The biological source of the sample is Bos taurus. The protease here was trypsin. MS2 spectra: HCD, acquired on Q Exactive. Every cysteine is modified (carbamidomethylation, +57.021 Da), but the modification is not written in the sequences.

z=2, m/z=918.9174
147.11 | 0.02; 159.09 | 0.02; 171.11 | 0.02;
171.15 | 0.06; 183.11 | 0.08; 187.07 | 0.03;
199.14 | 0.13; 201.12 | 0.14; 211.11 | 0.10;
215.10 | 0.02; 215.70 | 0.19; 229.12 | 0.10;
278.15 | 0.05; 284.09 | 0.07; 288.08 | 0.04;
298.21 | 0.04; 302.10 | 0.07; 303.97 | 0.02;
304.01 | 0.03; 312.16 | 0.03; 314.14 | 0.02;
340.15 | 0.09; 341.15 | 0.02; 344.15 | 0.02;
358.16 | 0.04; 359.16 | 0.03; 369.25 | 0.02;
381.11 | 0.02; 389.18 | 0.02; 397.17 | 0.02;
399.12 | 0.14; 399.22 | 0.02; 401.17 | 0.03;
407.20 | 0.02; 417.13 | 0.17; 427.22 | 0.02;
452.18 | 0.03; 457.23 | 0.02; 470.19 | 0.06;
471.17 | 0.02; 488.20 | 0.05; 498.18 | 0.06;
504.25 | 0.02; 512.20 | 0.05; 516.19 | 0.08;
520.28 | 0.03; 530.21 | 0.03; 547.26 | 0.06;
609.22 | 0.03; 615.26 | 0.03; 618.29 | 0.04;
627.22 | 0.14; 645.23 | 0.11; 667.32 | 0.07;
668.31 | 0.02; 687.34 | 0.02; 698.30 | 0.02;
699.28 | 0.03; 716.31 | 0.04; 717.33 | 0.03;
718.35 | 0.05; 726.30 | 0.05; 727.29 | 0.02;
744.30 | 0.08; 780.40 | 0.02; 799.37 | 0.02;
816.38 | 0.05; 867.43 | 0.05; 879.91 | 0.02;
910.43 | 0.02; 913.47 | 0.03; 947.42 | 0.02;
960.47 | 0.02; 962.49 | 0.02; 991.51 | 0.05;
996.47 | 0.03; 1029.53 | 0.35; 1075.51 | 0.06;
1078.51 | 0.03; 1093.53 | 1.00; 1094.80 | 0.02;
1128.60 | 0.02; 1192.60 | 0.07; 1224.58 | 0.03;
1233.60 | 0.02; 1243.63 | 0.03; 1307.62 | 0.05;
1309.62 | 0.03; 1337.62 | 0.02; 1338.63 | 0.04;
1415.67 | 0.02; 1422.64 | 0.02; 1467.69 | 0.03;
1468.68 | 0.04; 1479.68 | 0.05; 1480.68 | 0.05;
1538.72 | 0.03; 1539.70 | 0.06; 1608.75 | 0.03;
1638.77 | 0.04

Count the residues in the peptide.
Length: 16 residues.

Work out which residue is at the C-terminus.
Lysine, written K.

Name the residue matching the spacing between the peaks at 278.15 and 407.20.
The gap comes to 129.05. The residue that fits is glutamate (E), residue mass 129.04.

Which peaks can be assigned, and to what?
147.11 = y1 +K; 278.15 = y2 +M; 407.20 = y3 +E; 520.28 = y4 +L; 667.32 = y5 +M[Oxidation]; 780.40 = y6 +I; 867.43 = y7 +S; 996.47 = y8 +E; 1093.53 = y9 +P; 547.26 = y9++; 1192.60 = y10 +V; 1307.62 = y11 +D; 1422.64 = y12 +D; 1479.68 = y13 +G; 229.12 = b2 +EV; 358.16 = b3 +E; 530.21 = b5 +GD; 645.23 = b6 +D; 744.30 = b7 +V; 389.18 = y3-H2O; 1029.53 = y9-CH4SO; 1075.51 = y9-H2O; 1128.60 = y10-CH4SO; 1415.67 = y13-CH4SO; 211.11 = b2-H2O; 340.15 = b3-H2O; 397.17 = b4-H2O; 512.20 = b5-H2O; 627.22 = b6-H2O; 726.30 = b7-H2O; 201.12 = a2; 716.31 = a7; 187.07 = int EG; 215.10 = int DV; 284.09 = int EGD-H2O; 288.08 = int GDD; 302.10 = int EGD; 312.16 = int DVP; 314.14 = int PES; 401.17 = int VEGD; 417.13 = int EGDD; 427.22 = int PESI; 687.34 = int PESIM[Oxidation]L; 1480.68 = y13 isotope

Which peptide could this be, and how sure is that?
EVEGDDVPESIM[Oxidation]LEMK
Probability: 0.99